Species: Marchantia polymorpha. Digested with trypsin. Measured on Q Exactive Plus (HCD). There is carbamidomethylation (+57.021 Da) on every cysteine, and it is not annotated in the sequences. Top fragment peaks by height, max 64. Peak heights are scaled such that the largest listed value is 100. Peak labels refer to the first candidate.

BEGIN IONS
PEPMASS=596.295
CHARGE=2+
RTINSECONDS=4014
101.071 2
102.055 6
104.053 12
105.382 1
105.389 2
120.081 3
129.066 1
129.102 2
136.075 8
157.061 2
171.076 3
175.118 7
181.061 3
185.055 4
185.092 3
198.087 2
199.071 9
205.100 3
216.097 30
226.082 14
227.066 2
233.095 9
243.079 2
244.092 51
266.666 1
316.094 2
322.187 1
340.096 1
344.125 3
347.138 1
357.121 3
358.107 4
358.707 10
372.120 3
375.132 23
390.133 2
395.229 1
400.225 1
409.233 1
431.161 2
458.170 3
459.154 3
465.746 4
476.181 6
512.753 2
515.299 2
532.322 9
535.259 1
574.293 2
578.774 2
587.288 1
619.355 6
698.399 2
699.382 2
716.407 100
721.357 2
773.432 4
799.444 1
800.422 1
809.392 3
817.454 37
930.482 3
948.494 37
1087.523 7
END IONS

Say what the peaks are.
175.118 is y1, 322.187 is y2, 532.322 is y4, 619.355 is y5, 716.407 is y6, 358.707 is y6^2, 817.454 is y7, 409.233 is y7^2, 948.494 is y8, 244.092 is b2, 375.132 is b3, 476.181 is b4, 515.299 is y4-17, 698.399 is y6-18, 699.382 is y6-17, 799.444 is y7-18, 800.422 is y7-17, 400.225 is y7-18^2, 930.482 is y8-18, 465.746 is y8-18^2, 226.082 is b2-18, 227.066 is b2-17, 357.121 is b3-18, 358.107 is b3-17, 458.170 is b4-18, 459.154 is b4-17, 216.097 is a2, 347.138 is a3, 587.288 is p-18^2, 185.092 is internal PS, 205.100 is internal MT-28, 233.095 is internal MT, 395.229 is internal PSPL, 102.055 is imm E, 104.053 is imm M, 120.081 is imm F

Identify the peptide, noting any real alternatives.
1. NEMTPSPLFR (99%)

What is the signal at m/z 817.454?
The annotation at m/z 817.454 is y7, which stands for the last 7 residues (TPSPLFR), charge 1+.

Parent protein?
uracil phosphoribosyltransferase (Mp_6g03290, A0AAF6BN35), residues 108 to 117; the same sequence is also encoded elsewhere (other genes: 1).

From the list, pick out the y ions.
y1, y2, y4, y5, y6, y7 and y8.

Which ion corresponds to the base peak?
Ion: y6. m/z: 716.407. Corresponds to the last 6 residues (PSPLFR), charge 1+.